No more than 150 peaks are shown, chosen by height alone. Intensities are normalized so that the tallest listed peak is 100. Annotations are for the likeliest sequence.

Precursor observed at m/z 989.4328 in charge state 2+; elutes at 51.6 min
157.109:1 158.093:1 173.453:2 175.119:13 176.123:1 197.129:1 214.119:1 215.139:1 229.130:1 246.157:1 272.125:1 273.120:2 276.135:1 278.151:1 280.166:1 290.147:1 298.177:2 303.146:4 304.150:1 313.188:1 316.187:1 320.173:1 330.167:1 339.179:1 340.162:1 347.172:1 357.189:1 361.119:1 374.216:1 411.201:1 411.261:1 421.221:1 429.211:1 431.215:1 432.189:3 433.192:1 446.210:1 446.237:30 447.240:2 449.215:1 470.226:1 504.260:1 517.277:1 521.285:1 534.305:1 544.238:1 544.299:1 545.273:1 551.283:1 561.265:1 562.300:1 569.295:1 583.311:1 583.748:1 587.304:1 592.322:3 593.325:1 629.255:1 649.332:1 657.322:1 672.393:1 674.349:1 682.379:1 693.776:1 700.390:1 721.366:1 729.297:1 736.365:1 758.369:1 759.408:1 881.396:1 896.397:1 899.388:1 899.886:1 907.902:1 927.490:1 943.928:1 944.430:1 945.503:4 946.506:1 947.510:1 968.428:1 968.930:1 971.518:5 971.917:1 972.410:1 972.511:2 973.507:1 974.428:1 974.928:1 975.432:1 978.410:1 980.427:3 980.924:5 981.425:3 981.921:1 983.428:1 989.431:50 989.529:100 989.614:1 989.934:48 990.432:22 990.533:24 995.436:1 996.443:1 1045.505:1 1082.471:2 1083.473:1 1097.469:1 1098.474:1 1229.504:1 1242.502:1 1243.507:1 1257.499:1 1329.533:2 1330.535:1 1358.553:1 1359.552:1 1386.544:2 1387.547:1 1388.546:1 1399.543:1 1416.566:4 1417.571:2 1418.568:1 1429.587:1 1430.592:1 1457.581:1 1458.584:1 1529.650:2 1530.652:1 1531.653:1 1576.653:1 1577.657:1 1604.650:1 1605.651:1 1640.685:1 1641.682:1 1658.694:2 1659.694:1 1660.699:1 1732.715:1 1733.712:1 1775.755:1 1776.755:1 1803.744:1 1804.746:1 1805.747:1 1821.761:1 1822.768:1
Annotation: 157.109 y1-H2O, 158.093 y1-NH3, 175.119 y1, 176.123 y1 isotope, 229.130 y2-NH3, 246.157 y2, 276.135 int. FQ, 303.146 b2-NH3, 304.150 b2-NH3 isotope, 320.173 b2, 330.167 int. EIS, 347.172 int. AFQ, 357.189 y3-NH3, 361.119 int. C[Carbamidomethyl]EA, 374.216 y3, 421.221 a3, 432.189 b3-NH3, 433.192 b3-NH3 isotope, 449.215 b3, 504.260 y4-NH3, 521.285 y4, 534.305 a4, 545.273 b4-NH3, 562.300 b4, 592.322 y5, 593.325 y5 isotope, 629.255 b10++, 649.332 b5, 693.776 b11++, 721.366 y6, 729.297 b12++, 736.365 b6, 881.396 y7, 896.397 b7, 899.388 y15-NH3++, 899.886 y15-NH3++ isotope, 907.902 y15++, 978.410 y8-NH3, 980.427 p-H2O++, 980.924 p-NH3++, 981.425 p-NH3++ isotope, 981.921 p-NH3++ 2nd isotope, 983.428 b8, 989.431 p++, 989.934 p++ isotope, 990.432 p++ 2nd isotope, 995.436 y8, 996.443 y8 isotope, 1082.471 y9, 1083.473 y9 isotope, 1097.469 b9, 1098.474 b9 isotope, 1229.504 a10, 1242.502 y10, 1243.507 y10 isotope, 1257.499 b10, 1329.533 y11, 1330.535 y11 isotope, 1358.553 a11, 1359.552 a11 isotope, 1386.544 b11, 1387.547 b11 isotope, 1388.546 b11 2nd isotope, 1399.543 y12-NH3, 1416.566 y12, 1417.571 y12 isotope, 1418.568 y12 2nd isotope, 1429.587 a12, 1430.592 a12 isotope, 1457.581 b12, 1458.584 b12 isotope, 1529.650 y13, 1530.652 y13 isotope, 1531.653 y13 2nd isotope, 1576.653 a13, 1577.657 a13 isotope, 1604.650 b13, 1605.651 b13 isotope, 1640.685 y14-H2O, 1641.682 y14-H2O isotope, 1658.694 y14, 1659.694 y14 isotope, 1660.699 y14 2nd isotope, 1732.715 b14, 1733.712 b14 isotope, 1775.755 a15, 1776.755 a15 isotope, 1803.744 b15, 1804.746 b15 isotope, 1805.747 b15 2nd isotope
Possible peptides:
1) YREISSC[Carbamidomethyl]SNC[Carbamidomethyl]EAFQAR (near certain, 99%)
Mods: carbamidomethylation on C7 and carbamidomethylation on C10 | Formula: C80H124N26O29S2 | Theoretical neutral mass: 1976.8469 Da | Mass error: +2.1 ppm | Bonds covered: 15 of 15 | Source protein: Serine--tRNA ligase (serS, Q8RH11) | Protein positions: 345-360 | Precursor neutral mass: 1976.851 Da

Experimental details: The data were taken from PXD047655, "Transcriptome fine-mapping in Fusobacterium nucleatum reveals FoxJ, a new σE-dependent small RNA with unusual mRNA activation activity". The material is from Fusobacterium nucleatum subsp. nucleatum ATCC 23726. Conditions of this sample: strain: ATCC 23726; material: cells; genome: NZ_CP028109.1. The protein sample was treated with trypsin for digestion. Tandem mass spectra were obtained on Orbitrap Fusion by means of HCD fragmentation.